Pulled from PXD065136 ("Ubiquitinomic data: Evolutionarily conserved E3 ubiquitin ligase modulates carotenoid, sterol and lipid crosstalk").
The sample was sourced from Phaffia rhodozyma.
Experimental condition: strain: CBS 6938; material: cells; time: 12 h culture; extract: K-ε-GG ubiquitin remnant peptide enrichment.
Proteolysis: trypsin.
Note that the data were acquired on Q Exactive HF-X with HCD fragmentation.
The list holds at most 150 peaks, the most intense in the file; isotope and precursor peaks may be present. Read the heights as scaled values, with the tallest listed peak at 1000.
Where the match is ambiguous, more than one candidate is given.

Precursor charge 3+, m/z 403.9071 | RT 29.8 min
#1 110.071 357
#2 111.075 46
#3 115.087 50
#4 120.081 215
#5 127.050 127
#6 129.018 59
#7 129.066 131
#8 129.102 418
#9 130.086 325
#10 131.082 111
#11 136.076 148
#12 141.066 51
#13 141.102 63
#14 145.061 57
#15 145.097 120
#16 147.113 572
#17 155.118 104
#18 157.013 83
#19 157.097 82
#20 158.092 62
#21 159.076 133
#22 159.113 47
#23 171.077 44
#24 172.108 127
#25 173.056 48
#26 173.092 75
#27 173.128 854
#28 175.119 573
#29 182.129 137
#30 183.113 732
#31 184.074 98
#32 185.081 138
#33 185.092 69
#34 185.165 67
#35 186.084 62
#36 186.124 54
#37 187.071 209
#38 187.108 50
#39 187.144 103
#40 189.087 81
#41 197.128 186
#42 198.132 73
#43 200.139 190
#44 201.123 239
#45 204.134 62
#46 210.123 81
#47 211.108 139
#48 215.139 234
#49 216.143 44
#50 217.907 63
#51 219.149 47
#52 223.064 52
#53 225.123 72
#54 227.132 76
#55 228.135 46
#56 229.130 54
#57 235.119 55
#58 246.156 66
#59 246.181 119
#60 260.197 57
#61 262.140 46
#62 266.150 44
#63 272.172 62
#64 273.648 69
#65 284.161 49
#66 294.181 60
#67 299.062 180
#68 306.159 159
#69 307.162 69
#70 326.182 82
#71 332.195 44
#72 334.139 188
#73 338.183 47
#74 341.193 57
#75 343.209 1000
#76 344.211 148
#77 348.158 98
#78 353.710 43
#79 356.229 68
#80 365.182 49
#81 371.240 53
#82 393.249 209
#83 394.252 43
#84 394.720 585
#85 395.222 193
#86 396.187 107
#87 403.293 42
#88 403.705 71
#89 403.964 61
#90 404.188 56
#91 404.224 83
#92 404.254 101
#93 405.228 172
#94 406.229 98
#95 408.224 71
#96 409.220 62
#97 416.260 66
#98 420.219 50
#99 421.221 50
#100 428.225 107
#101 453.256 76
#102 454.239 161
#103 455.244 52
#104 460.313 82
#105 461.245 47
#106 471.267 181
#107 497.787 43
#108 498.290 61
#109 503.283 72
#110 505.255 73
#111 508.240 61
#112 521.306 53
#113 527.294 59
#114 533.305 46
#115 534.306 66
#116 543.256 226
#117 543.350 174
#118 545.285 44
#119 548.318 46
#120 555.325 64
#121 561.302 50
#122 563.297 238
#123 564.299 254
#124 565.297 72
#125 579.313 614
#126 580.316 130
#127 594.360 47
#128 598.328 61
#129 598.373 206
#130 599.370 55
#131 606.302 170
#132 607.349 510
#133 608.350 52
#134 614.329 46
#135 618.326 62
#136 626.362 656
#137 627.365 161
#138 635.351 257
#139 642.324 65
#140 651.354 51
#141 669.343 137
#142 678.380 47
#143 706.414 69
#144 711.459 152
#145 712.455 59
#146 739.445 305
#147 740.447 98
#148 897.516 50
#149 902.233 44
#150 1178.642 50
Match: TLRPSALQPAR 0.99
PTMs: none
Calculated mass: 1208.6990 Da
Share of listed intensity explained: 23%
Cleavages seen: 8 of 10
Protein match: DNA primase (A0A0F7SXH1)
Location: 92-102
Observed mass: 1208.699 Da
Order not shown by the fragments: T1-L2, P4-S5
Peak labels: 343.209 [y3]; 626.362 [b6]; 175.119 [y1]; 739.445 [b7]; 215.139 [b2]; 197.128 [b2-H2O]; 471.267 [y4]; 454.239 [y4-NH3]; 627.365 [b6 isotope]; 344.211 [y3 isotope]; 172.108 [y3++]; 187.144 [a2]; 740.447 [b7 isotope]; 326.182 [y3-NH3]; 453.256 [y4-H2O]; 246.156 [y2]; 555.325 [b5]; 158.092 [y1-NH3]; 498.290 [y9++]; 186.124 [b3++]; 229.130 [y2-NH3]; 371.240 [b3]; 455.244 [y4-NH3 isotope]; 216.143 [b2 isotope]
Probably co-isolated: GASPSVLAVSHGK (3+, m/z 403.89): 129.066 [b2]; 147.113 [y1]; 204.134 [y2]; 341.193 [y3]; 428.225 [y4]; 527.294 [y5]; 598.328 [y6]; 897.516 [y9]